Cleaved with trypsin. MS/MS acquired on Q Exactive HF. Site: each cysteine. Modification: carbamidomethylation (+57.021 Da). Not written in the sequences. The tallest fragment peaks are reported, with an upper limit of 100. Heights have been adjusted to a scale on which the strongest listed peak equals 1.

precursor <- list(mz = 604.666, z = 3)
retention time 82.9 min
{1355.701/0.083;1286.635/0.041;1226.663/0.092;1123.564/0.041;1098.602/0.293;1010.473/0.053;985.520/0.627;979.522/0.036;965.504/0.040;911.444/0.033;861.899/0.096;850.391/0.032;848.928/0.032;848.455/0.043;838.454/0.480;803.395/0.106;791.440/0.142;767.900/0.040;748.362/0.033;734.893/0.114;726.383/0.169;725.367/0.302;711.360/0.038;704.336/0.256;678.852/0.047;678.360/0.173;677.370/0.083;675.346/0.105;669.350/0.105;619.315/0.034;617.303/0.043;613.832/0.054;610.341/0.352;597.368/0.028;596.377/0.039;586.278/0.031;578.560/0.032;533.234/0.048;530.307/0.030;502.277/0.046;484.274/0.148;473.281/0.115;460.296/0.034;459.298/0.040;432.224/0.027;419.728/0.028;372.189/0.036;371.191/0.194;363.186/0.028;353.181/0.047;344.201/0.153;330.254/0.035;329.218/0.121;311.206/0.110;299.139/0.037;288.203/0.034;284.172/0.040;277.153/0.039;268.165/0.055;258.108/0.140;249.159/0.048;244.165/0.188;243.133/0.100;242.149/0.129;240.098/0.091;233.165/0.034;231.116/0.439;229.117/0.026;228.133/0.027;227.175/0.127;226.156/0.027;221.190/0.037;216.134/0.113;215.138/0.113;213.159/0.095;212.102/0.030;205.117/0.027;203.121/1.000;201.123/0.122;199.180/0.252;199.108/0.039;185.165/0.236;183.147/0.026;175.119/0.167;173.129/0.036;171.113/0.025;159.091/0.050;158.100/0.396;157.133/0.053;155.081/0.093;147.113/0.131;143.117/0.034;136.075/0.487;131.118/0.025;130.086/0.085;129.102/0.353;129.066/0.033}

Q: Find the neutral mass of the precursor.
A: Take the m/z, subtract 1.00728, multiply what remains by 3, and you get 1810.976 Da.

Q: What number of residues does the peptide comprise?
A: Peptide length = 15 residues.

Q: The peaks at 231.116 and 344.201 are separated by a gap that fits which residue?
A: Observed difference: 113.085. Matching residue: leucine or isoleucine (L/I). Residue mass: 113.084.

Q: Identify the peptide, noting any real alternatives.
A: MVLLEQLFLDHNALR
Est. probability: 99%

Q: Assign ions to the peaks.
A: 175.119 is y1 | 185.165 is int(VL-CO) | 199.180 is int(LL-CO) | 201.123 is int(LD-CO) | 203.121 is a2 | 213.159 is int(VL) | 215.138 is int(LE-CO) | 227.175 is int(LL) | 229.117 is int(LD) | 231.116 is b2 | 240.098 is int(EQ-H2O) | 242.149 is int(QL) | 243.133 is int(LE) | 258.108 is int(EQ) | 288.203 is y2 | 344.201 is b3 | 353.181 is int(LEQ-H2O) | 363.186 is y6^2 | 371.191 is int(LEQ) | 419.728 is y7^2 | 473.281 is y4 | 484.274 is int(LLEQ) | 610.341 is y5 | 613.832 is y10^2 | 669.350 is y11-H2O^2 | 678.360 is y11^2 | 725.367 is y6 | 726.383 is y12-NH3^2 | 734.893 is y12^2 | 791.440 is y13^2 | 838.454 is y7 | 985.520 is y8 | 1098.602 is y9 | 1226.663 is y10 | 1355.701 is y11

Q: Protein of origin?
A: Platelet glycoprotein V (GP5, P40197), residues 121 to 135.

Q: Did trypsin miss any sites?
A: The peptide contains none.